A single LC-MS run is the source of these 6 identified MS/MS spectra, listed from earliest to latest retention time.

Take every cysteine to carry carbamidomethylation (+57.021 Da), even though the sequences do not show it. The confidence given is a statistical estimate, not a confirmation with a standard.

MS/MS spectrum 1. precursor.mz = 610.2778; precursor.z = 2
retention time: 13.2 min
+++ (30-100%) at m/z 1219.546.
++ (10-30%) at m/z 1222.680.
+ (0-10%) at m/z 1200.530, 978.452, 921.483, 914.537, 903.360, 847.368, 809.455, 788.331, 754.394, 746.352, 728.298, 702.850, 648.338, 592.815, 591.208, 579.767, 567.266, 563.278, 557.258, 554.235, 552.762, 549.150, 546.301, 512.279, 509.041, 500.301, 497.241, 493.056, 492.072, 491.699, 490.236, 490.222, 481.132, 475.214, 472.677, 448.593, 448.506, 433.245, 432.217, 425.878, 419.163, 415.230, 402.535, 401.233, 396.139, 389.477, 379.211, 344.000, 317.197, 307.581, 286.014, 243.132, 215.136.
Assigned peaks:
ion	m/z
y3	317.197
y4	432.217
y7	847.368
y9++	552.762
b6	788.331
b7	903.360
prec	1219.546
Proposed sequence: DRTWNDDAAR
Confidence in the match: high, 90%
Modified residues: none; Bonds covered: 4 of 9; Organism: Caulobacter vibrioides; Precursor neutral mass: 1218.541 Da

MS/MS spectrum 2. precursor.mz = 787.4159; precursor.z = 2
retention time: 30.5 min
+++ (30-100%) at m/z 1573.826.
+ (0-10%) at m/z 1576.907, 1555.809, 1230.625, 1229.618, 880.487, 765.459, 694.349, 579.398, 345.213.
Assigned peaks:
ion	m/z
y3	345.213
y6	694.349
b5	579.398
b7	765.459
b8	880.487
b11	1229.618
prec	1573.826
b11 M+1	1230.625
Proposed sequence: RIPIVADDYADPTK
Confidence in the match: high, 90%
Modified residues: none; Bonds covered: 4 of 13; Organism: Caulobacter vibrioides; Precursor neutral mass: 1572.817 Da

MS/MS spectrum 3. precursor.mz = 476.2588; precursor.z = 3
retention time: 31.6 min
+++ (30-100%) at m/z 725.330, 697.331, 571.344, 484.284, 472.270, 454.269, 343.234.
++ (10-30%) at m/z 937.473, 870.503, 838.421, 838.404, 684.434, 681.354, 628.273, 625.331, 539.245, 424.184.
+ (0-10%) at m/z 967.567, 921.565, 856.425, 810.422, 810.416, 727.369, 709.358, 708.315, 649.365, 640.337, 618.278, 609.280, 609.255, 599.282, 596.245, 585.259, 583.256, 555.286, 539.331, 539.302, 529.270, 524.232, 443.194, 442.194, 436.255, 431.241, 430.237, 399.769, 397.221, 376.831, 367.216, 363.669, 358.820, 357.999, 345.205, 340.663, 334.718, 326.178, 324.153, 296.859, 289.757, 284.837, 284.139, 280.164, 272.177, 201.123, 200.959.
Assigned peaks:
ion	m/z
y3	343.234
y4	472.270
y5	571.344
y6	684.434
y7	870.503
y8	967.567
y8++	484.284
y11++	649.365
b7	856.425
y4-H2O	454.269
y9-H2O++	539.331
b4-H2O	442.194
b5-H2O	539.245
b6-H2O	725.330
b7-H2O	838.404
b8-H2O	937.473
int(PW)	284.139
int(PWI)	397.221
int(PWIVE)	625.331
Proposed sequence: ESDKPWIVEPVK
Confidence in the match: very high, 99%
Modified residues: none; Bonds covered: 7 of 11; Organism: Caulobacter vibrioides; Precursor neutral mass: 1425.755 Da

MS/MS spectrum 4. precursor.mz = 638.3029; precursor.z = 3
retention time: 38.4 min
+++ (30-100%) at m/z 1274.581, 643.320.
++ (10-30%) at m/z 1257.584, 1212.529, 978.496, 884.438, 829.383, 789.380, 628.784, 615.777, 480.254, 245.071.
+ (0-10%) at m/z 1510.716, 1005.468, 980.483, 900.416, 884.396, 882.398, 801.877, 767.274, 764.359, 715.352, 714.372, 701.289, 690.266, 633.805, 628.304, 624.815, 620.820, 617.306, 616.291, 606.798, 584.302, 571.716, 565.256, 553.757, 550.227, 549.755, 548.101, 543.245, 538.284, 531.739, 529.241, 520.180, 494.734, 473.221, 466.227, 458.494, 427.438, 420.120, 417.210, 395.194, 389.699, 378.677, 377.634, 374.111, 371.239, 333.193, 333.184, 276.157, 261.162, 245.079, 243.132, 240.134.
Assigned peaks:
ion	m/z
y3	333.184
y4	480.254
y5	643.320
y7	829.383
y8	900.416
b9	884.438
y8-H2O	882.398
y11-NH3	1212.529
b3-H2O	240.134
b5-H2O	466.227
Proposed sequence: GTVEPVTEAEADAYFASR
Confidence in the match: high, 90%
Modified residues: none; Bonds covered: 6 of 17; Organism: Caulobacter vibrioides; Precursor neutral mass: 1911.887 Da

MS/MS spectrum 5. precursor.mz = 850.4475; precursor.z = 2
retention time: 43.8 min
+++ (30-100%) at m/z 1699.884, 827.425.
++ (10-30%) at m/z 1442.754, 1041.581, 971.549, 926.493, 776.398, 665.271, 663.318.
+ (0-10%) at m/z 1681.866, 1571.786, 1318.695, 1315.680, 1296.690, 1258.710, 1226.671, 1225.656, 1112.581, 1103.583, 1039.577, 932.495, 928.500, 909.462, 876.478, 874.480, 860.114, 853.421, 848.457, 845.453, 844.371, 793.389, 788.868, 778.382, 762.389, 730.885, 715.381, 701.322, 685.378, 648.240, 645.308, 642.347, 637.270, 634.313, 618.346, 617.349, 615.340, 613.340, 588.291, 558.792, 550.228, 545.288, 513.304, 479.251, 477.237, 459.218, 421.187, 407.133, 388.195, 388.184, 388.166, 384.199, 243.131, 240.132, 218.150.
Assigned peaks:
ion	m/z
y6	618.346
y10	1103.583
y13	1442.754
y14	1571.786
b2-H2O	240.132
prec	1699.884
Proposed sequence: KEPEILEGWAALSEK
Confidence in the match: high, 90%
Modified residues: none; Bonds covered: 4 of 14; Organism: Caulobacter vibrioides; Precursor neutral mass: 1698.880 Da

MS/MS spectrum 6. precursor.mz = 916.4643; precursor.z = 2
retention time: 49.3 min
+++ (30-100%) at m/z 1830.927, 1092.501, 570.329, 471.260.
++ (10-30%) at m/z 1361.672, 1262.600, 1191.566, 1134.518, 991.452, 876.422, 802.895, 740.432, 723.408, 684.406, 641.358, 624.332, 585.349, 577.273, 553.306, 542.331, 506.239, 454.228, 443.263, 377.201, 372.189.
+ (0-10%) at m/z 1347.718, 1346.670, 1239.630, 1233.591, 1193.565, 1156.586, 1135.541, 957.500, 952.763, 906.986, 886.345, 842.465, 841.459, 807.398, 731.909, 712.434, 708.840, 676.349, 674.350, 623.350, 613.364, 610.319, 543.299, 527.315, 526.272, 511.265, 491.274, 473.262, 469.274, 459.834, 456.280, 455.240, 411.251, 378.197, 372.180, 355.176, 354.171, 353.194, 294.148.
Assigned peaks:
ion	m/z
y3	377.201
y4	506.239
y5	577.273
y6	676.349
y8	876.422
y9	991.452
y10	1092.501
y11	1191.566
y12	1262.600
y13	1361.672
y16++	802.895
b4	372.189
b5	471.260
b6	570.329
b7	641.358
b8	740.432
b12	1156.586
b4-H2O	354.171
b5-NH3	454.228
b6-NH3	553.306
b7-H2O	623.350
b7-NH3	624.332
b8-NH3	723.408
a5	443.263
a6	542.331
a7	613.364
a8	712.434
Proposed sequence: NLSGVVAVTDAEVAEAMR
Confidence in the match: very high, 99%
Modified residues: none; Bonds covered: 12 of 17; Organism: Caulobacter vibrioides; Precursor neutral mass: 1830.914 Da

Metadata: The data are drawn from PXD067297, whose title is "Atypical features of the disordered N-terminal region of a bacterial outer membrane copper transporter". The origin of the sample is Caulobacter vibrioides NA1000. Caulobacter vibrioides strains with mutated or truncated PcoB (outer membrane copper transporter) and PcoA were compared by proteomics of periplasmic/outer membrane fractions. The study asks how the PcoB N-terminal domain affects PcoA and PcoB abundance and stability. Conditions of this sample: strain: NA1000; medium: PYE. Protein cleavage by trypsin. Recorded on timsTOF Pro.